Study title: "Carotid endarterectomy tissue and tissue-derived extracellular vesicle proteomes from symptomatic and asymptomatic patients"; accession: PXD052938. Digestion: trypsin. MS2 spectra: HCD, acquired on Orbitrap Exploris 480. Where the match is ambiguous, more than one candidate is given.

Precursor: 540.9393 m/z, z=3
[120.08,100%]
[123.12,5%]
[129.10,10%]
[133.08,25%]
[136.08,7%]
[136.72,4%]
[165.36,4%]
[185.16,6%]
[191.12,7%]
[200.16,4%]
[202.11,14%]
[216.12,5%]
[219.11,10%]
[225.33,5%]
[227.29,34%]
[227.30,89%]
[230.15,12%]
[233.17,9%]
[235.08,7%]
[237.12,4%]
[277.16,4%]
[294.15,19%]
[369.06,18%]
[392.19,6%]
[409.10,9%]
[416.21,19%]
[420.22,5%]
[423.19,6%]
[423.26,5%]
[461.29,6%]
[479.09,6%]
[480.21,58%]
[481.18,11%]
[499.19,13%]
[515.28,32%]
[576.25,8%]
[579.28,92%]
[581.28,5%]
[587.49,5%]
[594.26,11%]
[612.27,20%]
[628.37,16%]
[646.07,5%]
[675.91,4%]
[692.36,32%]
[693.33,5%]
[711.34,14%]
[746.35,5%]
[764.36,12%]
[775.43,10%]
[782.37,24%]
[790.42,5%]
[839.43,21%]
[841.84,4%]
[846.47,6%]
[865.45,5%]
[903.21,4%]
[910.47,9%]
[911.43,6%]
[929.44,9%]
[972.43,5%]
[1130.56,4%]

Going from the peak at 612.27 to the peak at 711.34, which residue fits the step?
Between the peaks lies a gap of 99.07, matching valine (V), for which the residue mass is 99.07.

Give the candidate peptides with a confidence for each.
M(ox)STYLVAFIVGEM(ox)K
How sure: secure, 99%

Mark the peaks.
120.08	imm. F
129.10	y1-H2O
136.08	imm. Y
191.12	internal-AF-CO
219.11	internal-AF
230.15	y2-CH4SO
235.08	b2
277.16	internal-YL
294.15	y2
416.21	y4-CH4SO
420.22	y7 2+
423.19	y3
480.21	y4
481.18	b4-H2O
499.19	b4
515.28	y5-CH4SO
579.28	y5
594.26	b5-H2O
612.27	b5
628.37	y6-CH4SO
692.36	y6
693.33	b6-H2O
711.34	b6
764.36	b7-H2O
775.43	y7-CH4SO
782.37	b7
839.43	y7
846.47	y8-CH4SO
865.45	b8-CH4SO
910.47	y8
911.43	b8-H2O
929.44	b8

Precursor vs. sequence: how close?
The m/z calculates to 540.9386, so the error is +1.3 ppm.